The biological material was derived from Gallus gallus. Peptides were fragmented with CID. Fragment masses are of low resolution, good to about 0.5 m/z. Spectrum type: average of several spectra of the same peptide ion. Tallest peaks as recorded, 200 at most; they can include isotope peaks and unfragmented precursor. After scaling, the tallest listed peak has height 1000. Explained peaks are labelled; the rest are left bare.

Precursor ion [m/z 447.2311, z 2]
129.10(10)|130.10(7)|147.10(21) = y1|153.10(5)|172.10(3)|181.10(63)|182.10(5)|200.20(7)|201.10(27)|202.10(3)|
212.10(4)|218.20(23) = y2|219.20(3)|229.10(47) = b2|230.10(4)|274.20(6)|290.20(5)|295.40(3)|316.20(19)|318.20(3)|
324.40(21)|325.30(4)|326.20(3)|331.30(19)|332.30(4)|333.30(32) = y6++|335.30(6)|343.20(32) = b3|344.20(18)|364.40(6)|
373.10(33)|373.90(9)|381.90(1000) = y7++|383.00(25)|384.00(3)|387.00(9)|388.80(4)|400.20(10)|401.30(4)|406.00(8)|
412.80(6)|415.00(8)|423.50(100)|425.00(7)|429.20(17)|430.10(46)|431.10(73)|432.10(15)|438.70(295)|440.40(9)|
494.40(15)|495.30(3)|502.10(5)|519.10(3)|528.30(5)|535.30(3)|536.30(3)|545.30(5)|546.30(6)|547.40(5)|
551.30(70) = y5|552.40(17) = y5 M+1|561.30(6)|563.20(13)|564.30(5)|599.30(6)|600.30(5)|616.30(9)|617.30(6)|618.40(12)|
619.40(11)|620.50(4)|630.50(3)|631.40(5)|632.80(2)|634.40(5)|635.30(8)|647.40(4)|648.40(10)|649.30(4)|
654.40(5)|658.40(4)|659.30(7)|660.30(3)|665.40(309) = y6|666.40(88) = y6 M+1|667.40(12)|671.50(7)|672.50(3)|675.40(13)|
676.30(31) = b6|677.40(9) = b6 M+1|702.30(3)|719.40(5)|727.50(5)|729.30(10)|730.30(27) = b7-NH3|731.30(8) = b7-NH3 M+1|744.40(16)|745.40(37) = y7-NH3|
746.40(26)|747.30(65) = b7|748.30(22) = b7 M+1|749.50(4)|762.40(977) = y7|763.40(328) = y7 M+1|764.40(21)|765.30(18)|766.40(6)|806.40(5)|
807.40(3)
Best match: MPNGYLAK
Reliability: 0.99
Runners-up: -
Calculated mass: 892.4477 Da; Intensity explained: 71%; Bond coverage: 5 of 7; Protein match: Vitellogenin-2 (VTG2, P02845); Residues whose order the peaks leave open: G4-L6